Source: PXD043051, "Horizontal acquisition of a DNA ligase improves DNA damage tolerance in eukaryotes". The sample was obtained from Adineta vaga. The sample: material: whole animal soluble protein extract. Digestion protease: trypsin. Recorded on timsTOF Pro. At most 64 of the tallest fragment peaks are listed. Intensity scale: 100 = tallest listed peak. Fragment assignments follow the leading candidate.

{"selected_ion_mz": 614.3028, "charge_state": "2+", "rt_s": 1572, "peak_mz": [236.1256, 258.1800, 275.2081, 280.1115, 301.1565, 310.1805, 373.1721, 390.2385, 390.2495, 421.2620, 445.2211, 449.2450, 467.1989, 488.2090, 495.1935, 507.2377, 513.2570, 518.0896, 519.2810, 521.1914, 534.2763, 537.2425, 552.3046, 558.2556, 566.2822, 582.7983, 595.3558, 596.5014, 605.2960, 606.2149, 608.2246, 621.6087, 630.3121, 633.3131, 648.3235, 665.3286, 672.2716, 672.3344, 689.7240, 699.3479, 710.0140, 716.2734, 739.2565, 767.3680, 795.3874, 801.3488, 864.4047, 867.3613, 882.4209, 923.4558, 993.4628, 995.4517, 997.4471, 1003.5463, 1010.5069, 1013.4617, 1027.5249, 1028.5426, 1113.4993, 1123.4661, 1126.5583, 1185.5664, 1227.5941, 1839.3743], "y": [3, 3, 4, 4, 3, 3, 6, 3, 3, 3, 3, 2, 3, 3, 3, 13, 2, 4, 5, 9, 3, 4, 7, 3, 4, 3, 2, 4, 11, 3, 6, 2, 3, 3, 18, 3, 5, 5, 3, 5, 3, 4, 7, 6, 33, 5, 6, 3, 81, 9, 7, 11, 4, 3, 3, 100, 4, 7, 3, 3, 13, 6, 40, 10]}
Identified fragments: y2-NH3 258.1800 | y2 275.2081 | int(EDK) 373.1721 | y3 390.2385 | int(MSFE) 495.1935 | y8++ 507.2377 | y4 519.2810 | int(FEED) 521.1914 | precursor-H2O++ 605.2960 | y5-H2O 630.3121 | y5 648.3235 | y6 795.3874 | y7-H2O 864.4047 | y7 882.4209 | y8-H2O 995.4517 | y8 1013.4617 | y9 1126.5583 | precursor 1227.5941
Possible identities:
1) TLMSFEEDKK (secure, 99%)
Molecular formula: C53H86N12O19S
Monoisotopic mass: 1226.5853 Da
Precursor mass error: +4.7 ppm
Cleavages seen: 8 of 9
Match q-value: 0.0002
Order not shown by the fragments: none